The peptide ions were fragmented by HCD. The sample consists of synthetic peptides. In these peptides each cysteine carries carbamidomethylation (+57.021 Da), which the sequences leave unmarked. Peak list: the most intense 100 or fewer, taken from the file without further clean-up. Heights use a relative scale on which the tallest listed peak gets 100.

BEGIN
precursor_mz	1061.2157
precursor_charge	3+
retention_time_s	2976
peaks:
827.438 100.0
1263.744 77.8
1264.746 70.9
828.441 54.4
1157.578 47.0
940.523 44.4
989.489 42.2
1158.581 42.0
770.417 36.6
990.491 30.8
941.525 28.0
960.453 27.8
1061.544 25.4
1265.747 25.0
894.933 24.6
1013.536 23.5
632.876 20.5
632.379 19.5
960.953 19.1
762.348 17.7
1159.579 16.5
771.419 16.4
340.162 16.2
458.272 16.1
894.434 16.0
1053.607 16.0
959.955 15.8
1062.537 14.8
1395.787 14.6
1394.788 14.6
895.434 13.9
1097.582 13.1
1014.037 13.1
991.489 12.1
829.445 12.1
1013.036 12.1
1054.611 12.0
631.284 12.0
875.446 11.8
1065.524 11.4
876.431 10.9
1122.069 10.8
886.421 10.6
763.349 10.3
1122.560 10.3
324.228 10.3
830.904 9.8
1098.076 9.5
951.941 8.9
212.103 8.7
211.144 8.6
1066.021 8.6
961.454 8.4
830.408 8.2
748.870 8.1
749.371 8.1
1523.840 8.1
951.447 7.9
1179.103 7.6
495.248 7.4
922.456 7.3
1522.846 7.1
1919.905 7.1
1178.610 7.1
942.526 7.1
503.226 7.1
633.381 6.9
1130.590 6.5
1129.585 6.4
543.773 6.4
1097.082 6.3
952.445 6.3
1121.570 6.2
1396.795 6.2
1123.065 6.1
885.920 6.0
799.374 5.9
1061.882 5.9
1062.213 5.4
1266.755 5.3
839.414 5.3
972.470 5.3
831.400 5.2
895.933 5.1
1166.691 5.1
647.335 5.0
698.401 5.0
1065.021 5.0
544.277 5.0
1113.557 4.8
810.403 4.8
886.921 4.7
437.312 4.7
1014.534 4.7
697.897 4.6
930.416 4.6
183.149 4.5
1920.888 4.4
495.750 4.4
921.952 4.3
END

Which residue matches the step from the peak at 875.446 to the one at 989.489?
With a residue mass of 114.043, asparagine (N) matches the gap of 114.043.

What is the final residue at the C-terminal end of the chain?
It is arginine (R).

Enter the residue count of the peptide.
Number of residues: 28.

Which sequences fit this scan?
PYRVMDLNPAPNQYQMPLLLGPNTPVSR, firm, 99%

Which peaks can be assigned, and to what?
827.438: y8+, 1263.744: y12+, 1264.746: y12+ isotope, 828.441: y8+ isotope, 1157.578: b10+, 940.523: y9+, 989.489: b8+, 1158.581: b10+ isotope, 770.417: y7+, 990.491: b8+ isotope, 941.525: y9+ isotope, 960.453: b16++ isotope, 1265.747: y12+ 2nd isotope, 894.933: b15++ isotope, 1013.536: y18++ isotope, 632.876: y12++ isotope, 632.379: y12++, 960.953: b16++ 2nd isotope, 1159.579: b10+ 2nd isotope, 771.419: y7+ isotope, 340.162: int PNQ, 458.272: y4+, 894.434: b15++, 1053.607: y10+, 959.955: b16++, 1395.787: y13+ isotope, 1394.788: y13+, 895.434: b15++ 2nd isotope, 1097.582: y20++ isotope, 1014.037: y18++ 2nd isotope, 991.489: b8+ 2nd isotope, 829.445: y8+ 2nd isotope, 1013.036: y18++, 1054.611: y10+ isotope, 631.284: int PNQYQ, 875.446: b7+, 1065.524: b18++ isotope, 1122.069: b19++ isotope, 886.421: b15-NH3++ isotope, 324.228: int PLL, 830.904: b14++ isotope, 1098.076: y20++ 2nd isotope, 951.941: b16-NH3++ isotope, 212.103: int NP, 211.144: int PL, 1066.021: b18++ 2nd isotope, 961.454: b16++ 3rd isotope, 830.408: b14++, 748.870: b13++, 749.371: b13++ isotope, 1523.840: y14+ isotope, 951.447: b16-NH3++, 495.248: b8++, 1522.846: y14+, 942.526: y9+ 2nd isotope, 503.226: int PNQY, 633.381: y12++ 2nd isotope, 1130.590: a10+ isotope, 1129.585: a10+, 543.773: b9++, 1097.082: y20++, 952.445: b16-NH3++ 2nd isotope, 1121.570: b19++, 1396.795: y13+ 2nd isotope, 885.920: b15-NH3++, 1266.755: y12+ 3rd isotope, 972.470: b8-NH3+, 831.400: b14++ 2nd isotope, 895.933: b15++ 3rd isotope, 1166.691: y11+, 647.335: b5+, 698.401: y13++ isotope, 1065.021: b18++, 544.277: b9++ isotope, 810.403: y8-NH3+, 886.921: b15-NH3++ 2nd isotope, 437.312: int PLLL, 1014.534: y18++ 3rd isotope, 697.897: y13++, 183.149: int PL-CO, 495.750: b8++ isotope

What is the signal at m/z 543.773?
At m/z 543.773: b9++, corresponding to the first 9 residues (PYRVMDLNP), charge 2+.

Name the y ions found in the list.
y4, y7, y8, y9, y10, y11, y12, y13, y14, y18 and y20.

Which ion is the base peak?
mz=827.438; ion=y8+; description=the last 8 residues (GPNTPVSR), charge 1+

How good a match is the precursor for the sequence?
The calculated m/z is 1061.2144, so the error is +1.3 ppm.